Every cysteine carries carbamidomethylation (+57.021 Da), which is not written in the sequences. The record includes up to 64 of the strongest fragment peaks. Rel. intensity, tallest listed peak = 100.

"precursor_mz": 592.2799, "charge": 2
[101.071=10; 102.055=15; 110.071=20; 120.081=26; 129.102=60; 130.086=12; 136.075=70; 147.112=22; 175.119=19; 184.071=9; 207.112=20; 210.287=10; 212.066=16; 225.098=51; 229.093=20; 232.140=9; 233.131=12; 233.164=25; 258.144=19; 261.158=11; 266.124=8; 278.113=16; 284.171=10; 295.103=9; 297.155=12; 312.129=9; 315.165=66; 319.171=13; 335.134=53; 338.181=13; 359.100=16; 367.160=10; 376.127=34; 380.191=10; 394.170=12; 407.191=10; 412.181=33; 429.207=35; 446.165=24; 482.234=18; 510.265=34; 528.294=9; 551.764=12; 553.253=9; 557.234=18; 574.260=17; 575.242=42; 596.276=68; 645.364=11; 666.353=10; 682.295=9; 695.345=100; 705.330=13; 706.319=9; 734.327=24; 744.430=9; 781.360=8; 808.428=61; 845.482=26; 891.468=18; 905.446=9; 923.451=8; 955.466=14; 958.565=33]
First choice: NNM[Oxidation]IVNYSGR (prob. 0.99)
Modified residues: oxidation on M3 | Elemental formula: C48H78N16O17S | Calculated mass: 1182.5452 Da | Backbone bonds with an ion: 8 of 9 | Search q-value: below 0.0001 | Protein match: Uncharacterized protein LOC116287357 (LOC116287357, A0A6P8H0D8) | Position in protein: 723-732 | Order not fixed by the main ion series: none
Ion assignments: [(175.119, "y1"), (232.140, "y2"), (319.171, "y3"), (482.234, "y4"), (596.276, "y5"), (695.345, "y6"), (808.428, "y7"), (955.466, "y8"), (229.093, "b2"), (376.127, "b3"), (891.468, "y8-CH4SO"), (212.066, "b2-NH3"), (312.129, "b3-CH4SO"), (359.100, "b3-NH3"), (136.075, "immonium Y")]
Likely co-fragmented peptide: SHLTVSQIAAR (2+, m/z 591.83): b2 225.098, b3 338.181, y6 645.364, y7 744.430, y8 845.482, y9 958.565

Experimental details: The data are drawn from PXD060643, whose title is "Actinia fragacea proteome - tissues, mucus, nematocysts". The sample analysed here came from Actinia fragacea. Conditions of this sample: material: nematocysts; extract: SDT buffer protein extract, trypsin digest. Enzyme used for proteolysis: trypsin. Instrument: Q Exactive HF.